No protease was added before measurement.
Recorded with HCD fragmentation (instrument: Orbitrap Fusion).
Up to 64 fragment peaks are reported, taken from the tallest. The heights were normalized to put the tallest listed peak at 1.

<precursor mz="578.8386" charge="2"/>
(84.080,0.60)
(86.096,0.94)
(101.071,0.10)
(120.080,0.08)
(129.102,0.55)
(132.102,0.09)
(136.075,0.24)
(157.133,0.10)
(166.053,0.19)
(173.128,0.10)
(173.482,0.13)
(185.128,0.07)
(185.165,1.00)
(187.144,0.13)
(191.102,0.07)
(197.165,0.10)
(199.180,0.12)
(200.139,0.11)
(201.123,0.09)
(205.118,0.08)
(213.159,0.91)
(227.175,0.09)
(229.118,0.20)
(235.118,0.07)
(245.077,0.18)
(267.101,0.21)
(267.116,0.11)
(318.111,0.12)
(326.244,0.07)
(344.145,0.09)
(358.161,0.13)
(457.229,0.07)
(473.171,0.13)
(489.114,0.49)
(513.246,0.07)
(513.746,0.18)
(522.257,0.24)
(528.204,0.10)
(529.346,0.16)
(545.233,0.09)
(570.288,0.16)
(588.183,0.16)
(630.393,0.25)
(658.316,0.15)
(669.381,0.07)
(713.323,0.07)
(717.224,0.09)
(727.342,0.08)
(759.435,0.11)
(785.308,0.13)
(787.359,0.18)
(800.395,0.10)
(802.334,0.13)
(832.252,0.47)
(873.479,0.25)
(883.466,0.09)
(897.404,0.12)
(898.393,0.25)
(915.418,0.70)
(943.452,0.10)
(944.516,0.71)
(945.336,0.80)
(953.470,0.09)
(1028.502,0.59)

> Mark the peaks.
y1 +L	132.102
y5	529.346
y6 +T	630.393
y7 +E	759.435
y8 +N	873.479
y9 +A	944.516
b2 +VL	213.159
a2	185.165
Imm-L/I	86.096

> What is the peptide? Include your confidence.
{"VLANETGLARL": "confident"}

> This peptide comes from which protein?
CREB/ATF bZIP transcription factor (CREBZF, Q9NS37), residues 270 to 280.

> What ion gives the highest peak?
At m/z 185.165 the ion is a2, which denotes the first 2 residues (VL), charge 1+, minus CO.